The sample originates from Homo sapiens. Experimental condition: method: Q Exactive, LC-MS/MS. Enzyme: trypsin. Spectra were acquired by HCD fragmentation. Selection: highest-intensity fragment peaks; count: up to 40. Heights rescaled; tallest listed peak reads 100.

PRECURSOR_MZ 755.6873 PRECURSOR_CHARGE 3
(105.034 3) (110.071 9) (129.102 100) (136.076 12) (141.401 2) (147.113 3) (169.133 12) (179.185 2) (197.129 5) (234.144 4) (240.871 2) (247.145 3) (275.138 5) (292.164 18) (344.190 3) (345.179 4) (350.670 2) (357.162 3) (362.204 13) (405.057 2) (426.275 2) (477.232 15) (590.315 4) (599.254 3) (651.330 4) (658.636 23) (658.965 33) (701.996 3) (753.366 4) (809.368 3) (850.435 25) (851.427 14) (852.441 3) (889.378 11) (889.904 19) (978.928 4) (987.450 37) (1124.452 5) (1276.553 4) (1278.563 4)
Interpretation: YKPVC[Carbamidomethyl]NQVEC[Carbamidomethyl]HPYLN[Deamidated]QSK (confidence 98%)
Modifications: carbamidomethylation on C5, carbamidomethylation on C10 and deamidation on N15; Chemical formula: C98H149N27O31S2; Calculated mass: 2264.0354 Da; Mass error: +2.0 ppm; Cleavages seen: 12 of 17
Peak labels: 147.113: y1; 234.144: y2; 362.204: y3; 477.232: y4; 590.315: y5; 753.366: y6; 850.435: y7; 1276.553: y10; 809.368: y13(2+); 889.378: y14(2+); 987.450: y16(2+); 658.636: y16(3+); 292.164: b2; 1278.563: b10; 129.102: y1-H2O; 344.190: y3-H2O; 345.179: y3-NH3; 978.928: y16-NH3(2+); 275.138: b2-NH3; 169.133: internal PV-CO; 197.129: internal PV; 357.162: internal PVC[Carbamidomethyl]; 110.071: imm H; 136.076: imm Y; 658.965: y16(3+) 13C